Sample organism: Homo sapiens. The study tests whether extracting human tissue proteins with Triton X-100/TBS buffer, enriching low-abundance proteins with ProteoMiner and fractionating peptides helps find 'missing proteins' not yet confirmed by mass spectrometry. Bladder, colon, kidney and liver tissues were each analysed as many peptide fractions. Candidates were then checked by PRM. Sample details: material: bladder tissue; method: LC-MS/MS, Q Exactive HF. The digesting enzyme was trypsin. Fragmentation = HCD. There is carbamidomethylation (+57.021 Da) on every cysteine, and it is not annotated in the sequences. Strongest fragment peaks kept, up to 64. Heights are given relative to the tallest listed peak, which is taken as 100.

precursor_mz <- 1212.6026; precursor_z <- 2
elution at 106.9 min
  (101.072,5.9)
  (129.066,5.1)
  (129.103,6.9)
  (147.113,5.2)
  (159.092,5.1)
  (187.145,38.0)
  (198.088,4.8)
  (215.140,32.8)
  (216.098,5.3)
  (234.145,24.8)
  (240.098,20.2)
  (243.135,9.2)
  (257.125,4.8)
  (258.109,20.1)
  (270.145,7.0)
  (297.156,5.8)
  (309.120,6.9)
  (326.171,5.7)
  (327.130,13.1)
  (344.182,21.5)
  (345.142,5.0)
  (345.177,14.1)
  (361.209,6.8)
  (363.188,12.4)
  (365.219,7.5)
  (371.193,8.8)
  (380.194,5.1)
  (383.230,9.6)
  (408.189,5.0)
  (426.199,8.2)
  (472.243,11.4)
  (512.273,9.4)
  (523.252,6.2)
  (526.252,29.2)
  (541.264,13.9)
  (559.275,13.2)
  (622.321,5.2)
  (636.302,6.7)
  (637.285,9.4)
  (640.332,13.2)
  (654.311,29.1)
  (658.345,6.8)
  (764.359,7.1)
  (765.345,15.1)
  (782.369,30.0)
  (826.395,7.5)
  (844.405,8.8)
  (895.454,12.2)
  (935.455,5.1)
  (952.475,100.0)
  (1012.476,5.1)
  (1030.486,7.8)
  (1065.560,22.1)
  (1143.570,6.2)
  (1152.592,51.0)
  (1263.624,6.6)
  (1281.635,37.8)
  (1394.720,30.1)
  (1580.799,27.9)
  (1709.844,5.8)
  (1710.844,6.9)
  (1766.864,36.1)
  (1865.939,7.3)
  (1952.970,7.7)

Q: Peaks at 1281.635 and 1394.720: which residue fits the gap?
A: Gap of 113.085 observed, consistent with residue mass 113.084 for leucine or isoleucine (L/I).

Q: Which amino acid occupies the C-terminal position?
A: That is lysine (K).

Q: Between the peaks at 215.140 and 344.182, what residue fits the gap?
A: Taking the difference yields 129.042, in agreement with glutamate (E), residue mass 129.043.

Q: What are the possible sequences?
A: TLEQSVGEWLESIGLQQYESK
Estimated confidence: confident, 99%

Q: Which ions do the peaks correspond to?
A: {"y1": 147.113, "y2": 234.145, "y3": 363.188, "y4": 526.252, "y5": 654.311, "y6": 782.369, "y7": 895.454, "y8": 952.475, "y9": 1065.560, "y10": 1152.592, "y11": 1281.635, "y12": 1394.720, "y13": 1580.799, "y14": 1709.844, "y15": 1766.864, "y16": 1865.939, "y17": 1952.970, "b2": 215.140, "b3": 344.182, "b4": 472.243, "b5": 559.275, "b6": 658.345, "b8": 844.405, "b9": 1030.486, "b10": 1143.570, "y1-H2O": 129.103, "y3-H2O": 345.177, "y5-H2O": 636.302, "y5-NH3": 637.285, "y6-H2O": 764.359, "y6-NH3": 765.345, "y8-NH3": 935.455, "y11-H2O": 1263.624, "b3-H2O": 326.171, "b5-H2O": 541.264, "b6-H2O": 640.332, "b8-H2O": 826.395, "b9-H2O": 1012.476, "a2": 187.145, "int. QS-H2O": 198.088, "int. QS": 216.098, "int. EQ-H2O": 240.098, "int. LE": 243.135, "int. QQ": 257.125, "int. EQ": 258.109, "int. EQS-H2O": 327.130, "int. EQS": 345.142, "int. LEQ": 371.193, "immonium Q": 101.072, "immonium W": 159.092, "y14 isotope": 1710.844}

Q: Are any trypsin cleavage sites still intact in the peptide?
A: Zero missed sites.

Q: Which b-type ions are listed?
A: b2, b3, b4, b5, b6, b8, b9 and b10.

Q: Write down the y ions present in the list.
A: y1, y2, y3, y4, y5, y6, y7, y8, y9, y10, y11, y12, y13, y14, y15, y16 and y17.

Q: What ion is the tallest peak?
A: The signal at m/z 952.475 corresponds to y8, namely the last 8 residues (GLQQYESK), charge 1+.